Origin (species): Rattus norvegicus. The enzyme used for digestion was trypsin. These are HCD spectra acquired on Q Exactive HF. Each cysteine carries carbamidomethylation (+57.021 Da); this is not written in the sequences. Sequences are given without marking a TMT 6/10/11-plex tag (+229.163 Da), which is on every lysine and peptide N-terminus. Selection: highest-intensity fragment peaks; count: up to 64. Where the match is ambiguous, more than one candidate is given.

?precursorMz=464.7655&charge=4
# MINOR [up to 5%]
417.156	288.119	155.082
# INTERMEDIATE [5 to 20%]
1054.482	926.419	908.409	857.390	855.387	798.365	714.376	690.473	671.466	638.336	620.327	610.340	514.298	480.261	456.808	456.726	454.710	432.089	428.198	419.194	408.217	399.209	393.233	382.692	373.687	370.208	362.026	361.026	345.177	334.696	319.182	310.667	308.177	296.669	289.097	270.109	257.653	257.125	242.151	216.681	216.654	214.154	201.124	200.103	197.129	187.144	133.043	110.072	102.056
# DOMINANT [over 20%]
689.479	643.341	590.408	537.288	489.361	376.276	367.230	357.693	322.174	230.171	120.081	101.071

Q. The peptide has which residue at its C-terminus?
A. K (lysine).

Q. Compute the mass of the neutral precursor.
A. The calculation (m/z − 1.00728) × 4 returns 1855.033 Da.

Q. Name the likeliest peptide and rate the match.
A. YSGTCGAQLVTLK (99%)

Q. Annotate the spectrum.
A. 376.276 [y1+], 590.408 [y3+], 489.361 [y2+], 537.288 [b3+], 101.071 [immonium Q], 230.171 [cleaved tag], 689.479 [y4+], 133.043 [immonium C(cam)], 638.336 [b4+], 257.125 [int GAQ], 620.327 [b4-H2O+], 855.387 [b6+], 1054.482 [b8+], 480.261 [b2+], 926.419 [b7+], 242.151 [int QL], 393.233 [b1+], 214.154 [int QL-CO], 456.808 [y6-H2O++], 200.103 [int AQ], 610.340 [a4+], 370.208 [int GAQL], 289.097 [int CGA], 908.409 [b7-H2O+], 798.365 [b5+], 671.466 [y4-H2O+], 201.124 [int VT], 417.156 [int CGAQ]